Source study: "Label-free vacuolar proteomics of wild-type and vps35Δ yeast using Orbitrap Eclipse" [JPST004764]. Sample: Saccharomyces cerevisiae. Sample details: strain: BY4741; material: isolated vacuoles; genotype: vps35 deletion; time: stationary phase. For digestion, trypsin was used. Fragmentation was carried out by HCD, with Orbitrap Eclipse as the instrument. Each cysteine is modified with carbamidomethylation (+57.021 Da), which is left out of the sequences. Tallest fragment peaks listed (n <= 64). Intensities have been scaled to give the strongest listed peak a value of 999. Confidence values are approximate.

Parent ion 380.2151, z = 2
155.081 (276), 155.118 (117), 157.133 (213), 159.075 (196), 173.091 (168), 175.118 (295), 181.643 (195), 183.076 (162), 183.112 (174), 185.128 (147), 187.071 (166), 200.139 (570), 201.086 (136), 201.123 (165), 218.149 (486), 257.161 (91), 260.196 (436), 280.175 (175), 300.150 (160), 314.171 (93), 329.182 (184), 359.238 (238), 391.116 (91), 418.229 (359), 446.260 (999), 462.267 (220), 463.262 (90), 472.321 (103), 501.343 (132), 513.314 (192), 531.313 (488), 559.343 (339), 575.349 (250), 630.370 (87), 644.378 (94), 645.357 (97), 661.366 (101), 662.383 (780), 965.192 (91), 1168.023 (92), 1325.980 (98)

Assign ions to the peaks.
y4: 446.26
y2: 260.20
y5: 559.34
y5++: 280.18
a2: 173.09
b2-H2O: 183.08
b2: 201.09
b3: 314.17

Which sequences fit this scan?
EALGELK
Assignment confidence: probable

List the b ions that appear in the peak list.
b2 and b3.

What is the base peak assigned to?
m/z 446.260 is assigned as y4, that is, the last 4 residues (GELK), charge 1+.

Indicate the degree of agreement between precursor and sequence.
We calculate m/z 380.2160, so the error is -2.3 ppm.

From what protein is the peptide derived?
TATA-binding protein-associated factor MOT1 (MOT1, P32333), residues 1839 to 1845.